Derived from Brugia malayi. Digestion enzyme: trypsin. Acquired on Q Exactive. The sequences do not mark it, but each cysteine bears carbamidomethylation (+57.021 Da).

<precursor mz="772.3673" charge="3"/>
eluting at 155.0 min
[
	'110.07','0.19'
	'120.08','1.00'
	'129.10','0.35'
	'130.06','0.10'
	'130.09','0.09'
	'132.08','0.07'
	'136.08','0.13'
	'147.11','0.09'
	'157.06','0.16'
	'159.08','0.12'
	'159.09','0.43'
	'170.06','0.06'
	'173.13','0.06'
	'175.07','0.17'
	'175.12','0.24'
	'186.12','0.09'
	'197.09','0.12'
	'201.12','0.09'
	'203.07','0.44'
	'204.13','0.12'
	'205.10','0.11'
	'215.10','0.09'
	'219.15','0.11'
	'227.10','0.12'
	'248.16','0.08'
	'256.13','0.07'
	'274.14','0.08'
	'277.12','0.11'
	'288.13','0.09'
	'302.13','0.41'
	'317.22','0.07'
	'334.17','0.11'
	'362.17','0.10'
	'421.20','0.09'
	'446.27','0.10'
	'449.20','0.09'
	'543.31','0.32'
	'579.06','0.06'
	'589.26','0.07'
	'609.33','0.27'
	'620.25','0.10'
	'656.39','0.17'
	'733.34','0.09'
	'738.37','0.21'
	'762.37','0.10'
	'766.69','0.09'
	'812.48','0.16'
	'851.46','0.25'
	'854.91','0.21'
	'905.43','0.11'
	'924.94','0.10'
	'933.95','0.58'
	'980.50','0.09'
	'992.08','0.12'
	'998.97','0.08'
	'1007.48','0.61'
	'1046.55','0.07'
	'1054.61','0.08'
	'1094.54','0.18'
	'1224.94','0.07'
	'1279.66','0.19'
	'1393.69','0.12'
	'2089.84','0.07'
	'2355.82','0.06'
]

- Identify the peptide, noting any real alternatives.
  SDVFGTWENGKNELEYSIAR - near certain, 99%

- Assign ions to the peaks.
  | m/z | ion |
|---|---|
| 175.12 | y1 |
| 446.27 | y4 |
| 609.33 | y5 |
| 738.37 | y6 |
| 851.46 | y7 |
| 980.50 | y8 |
| 1094.54 | y9 |
| 1279.66 | y11 |
| 1393.69 | y12 |
| 854.91 | y14^2 |
| 905.43 | y15^2 |
| 933.95 | y16^2 |
| 1007.48 | y17^2 |
| 203.07 | b2 |
| 302.13 | b3 |
| 449.20 | b4 |
| 924.94 | y16-H2O^2 |
| 998.97 | y17-NH3^2 |
| 589.26 | b6-H2O |
| 175.07 | a2 |
| 274.14 | a3 |
| 421.20 | a4 |
| 766.69 | precursor-NH3^3 |
| 159.08 | int(GT) |
| 173.13 | int(SI-CO) |
| 186.12 | int(GK) |
| 201.12 | int(SI) |
| 205.10 | int(FG) |
| 215.10 | int(DV) |
| 288.13 | int(TW) |
| 362.17 | int(DVF) |
| 120.08 | immonium F |
| 136.08 | immonium Y |
| 159.09 | immonium W |